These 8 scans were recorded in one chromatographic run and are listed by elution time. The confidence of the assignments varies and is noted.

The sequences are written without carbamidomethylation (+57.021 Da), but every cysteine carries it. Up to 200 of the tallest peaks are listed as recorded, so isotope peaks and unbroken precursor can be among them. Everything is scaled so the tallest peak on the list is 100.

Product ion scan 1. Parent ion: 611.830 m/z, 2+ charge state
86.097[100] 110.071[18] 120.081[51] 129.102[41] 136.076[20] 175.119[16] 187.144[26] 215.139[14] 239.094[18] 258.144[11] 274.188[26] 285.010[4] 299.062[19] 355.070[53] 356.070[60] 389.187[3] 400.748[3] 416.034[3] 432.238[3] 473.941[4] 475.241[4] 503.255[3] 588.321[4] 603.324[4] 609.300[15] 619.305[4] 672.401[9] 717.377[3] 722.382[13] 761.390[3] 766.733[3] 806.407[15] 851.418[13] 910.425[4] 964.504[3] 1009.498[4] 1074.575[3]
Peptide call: unassigned

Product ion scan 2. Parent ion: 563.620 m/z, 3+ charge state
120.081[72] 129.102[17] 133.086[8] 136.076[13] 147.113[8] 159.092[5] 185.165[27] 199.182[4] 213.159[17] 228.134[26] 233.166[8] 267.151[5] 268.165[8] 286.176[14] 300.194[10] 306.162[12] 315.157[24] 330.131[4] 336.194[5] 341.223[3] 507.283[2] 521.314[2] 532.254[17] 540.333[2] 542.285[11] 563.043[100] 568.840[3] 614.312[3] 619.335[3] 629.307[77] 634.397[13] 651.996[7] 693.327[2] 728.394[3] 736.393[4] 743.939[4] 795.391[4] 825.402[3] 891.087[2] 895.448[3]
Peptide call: unassigned

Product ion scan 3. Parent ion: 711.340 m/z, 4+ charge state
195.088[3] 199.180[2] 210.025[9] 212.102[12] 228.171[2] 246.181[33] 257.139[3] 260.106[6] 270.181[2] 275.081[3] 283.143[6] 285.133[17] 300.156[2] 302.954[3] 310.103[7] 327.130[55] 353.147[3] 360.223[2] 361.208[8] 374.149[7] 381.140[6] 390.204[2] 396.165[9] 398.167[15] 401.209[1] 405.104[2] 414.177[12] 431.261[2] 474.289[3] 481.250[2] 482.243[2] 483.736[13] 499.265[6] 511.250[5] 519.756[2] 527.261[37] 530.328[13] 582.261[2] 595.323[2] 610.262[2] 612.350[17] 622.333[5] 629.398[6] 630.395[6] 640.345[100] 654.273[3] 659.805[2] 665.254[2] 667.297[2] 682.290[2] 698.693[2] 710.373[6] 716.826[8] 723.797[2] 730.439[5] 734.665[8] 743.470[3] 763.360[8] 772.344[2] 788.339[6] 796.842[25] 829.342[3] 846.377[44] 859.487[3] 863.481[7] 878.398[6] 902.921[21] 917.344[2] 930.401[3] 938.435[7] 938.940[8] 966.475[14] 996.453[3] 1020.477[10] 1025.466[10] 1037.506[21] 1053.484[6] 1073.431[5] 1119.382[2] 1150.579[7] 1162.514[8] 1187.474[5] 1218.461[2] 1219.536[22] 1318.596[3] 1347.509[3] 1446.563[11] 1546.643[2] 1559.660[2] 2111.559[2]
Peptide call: no confident match

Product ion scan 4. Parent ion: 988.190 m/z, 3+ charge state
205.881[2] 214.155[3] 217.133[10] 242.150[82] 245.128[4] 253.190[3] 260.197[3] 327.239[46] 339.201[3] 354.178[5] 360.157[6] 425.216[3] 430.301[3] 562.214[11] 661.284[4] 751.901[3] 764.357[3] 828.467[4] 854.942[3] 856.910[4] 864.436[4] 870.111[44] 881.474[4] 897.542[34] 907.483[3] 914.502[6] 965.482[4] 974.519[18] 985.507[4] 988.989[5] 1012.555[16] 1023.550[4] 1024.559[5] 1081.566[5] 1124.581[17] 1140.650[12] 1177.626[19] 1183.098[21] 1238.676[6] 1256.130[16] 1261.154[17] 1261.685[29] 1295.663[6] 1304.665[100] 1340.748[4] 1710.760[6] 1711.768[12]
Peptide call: unknown

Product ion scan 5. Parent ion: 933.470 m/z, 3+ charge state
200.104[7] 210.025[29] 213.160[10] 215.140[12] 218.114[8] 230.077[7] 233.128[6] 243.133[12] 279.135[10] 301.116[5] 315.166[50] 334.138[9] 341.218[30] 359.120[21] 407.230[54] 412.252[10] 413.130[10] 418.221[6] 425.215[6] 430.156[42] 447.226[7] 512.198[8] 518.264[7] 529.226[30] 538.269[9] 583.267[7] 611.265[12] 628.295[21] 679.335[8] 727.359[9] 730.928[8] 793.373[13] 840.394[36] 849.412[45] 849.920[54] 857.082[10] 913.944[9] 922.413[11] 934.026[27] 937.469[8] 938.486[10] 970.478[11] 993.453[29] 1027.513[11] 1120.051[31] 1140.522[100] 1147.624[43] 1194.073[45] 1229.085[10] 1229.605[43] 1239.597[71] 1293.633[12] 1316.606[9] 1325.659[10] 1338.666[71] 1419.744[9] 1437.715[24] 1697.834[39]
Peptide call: unidentified

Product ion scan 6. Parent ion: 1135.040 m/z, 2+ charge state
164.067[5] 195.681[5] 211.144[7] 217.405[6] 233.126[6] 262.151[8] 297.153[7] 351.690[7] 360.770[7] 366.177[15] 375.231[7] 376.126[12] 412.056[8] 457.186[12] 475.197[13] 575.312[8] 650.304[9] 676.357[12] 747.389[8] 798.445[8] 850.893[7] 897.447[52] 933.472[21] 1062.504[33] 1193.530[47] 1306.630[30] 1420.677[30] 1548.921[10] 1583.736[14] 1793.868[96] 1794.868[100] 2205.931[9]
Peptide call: unidentified

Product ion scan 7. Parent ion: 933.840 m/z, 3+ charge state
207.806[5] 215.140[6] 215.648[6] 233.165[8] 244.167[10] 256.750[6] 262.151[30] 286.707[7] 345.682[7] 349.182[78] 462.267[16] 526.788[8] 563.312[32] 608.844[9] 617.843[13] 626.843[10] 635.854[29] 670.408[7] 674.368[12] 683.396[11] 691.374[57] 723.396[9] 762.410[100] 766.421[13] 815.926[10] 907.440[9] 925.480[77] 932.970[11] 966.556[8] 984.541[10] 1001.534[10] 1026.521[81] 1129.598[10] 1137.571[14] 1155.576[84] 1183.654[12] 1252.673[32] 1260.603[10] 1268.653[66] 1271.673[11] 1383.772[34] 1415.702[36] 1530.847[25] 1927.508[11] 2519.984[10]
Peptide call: no peptide assigned

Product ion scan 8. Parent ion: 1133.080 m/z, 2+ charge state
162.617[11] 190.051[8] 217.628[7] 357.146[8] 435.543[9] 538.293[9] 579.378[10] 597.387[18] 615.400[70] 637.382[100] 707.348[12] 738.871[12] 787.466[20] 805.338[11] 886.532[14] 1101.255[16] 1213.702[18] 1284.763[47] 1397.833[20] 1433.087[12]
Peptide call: unassigned

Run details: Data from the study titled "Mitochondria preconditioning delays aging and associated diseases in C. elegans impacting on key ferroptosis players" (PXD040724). Taxonomy: Caenorhabditis elegans. About 4000 worms per sample lysed with a TissueLyser II, in-solution tryptic digestion, micro-SPE clean-up, LC-MS/MS on a Q Exactive. Experimental condition: material: whole worms; extract: tryptic digest of worm lysate. The protein sample was treated with trypsin for digestion. Data acquired on Q Exactive.